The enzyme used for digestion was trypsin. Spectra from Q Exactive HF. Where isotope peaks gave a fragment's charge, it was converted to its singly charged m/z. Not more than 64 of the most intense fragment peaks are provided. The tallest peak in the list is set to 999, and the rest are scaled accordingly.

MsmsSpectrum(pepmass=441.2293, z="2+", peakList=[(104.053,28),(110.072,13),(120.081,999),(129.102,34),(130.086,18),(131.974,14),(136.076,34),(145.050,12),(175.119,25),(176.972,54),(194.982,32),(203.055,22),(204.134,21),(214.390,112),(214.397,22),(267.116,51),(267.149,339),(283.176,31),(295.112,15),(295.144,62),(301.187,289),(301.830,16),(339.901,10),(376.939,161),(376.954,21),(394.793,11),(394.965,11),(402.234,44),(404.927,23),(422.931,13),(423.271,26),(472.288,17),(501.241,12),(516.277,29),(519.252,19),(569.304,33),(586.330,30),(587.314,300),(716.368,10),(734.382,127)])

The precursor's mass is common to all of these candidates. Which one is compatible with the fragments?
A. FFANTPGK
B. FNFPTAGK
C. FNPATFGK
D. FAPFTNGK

Answer: A (FFANTPGK). Matched b and y ions: 7 for A, 2 for B, 2 for C and 2 for D.

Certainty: firm
Peak annotations: y2 at 204.134, y3 at 301.187, y4 at 402.234, y5 at 516.277, y6 at 587.314, y7 at 734.382, b2 at 295.144, y1-H2O at 129.102, y1-NH3 at 130.086, y3-H2O at 283.176, y6-H2O at 569.304, y7-H2O at 716.368, a2 at 267.149, Imm-F at 120.081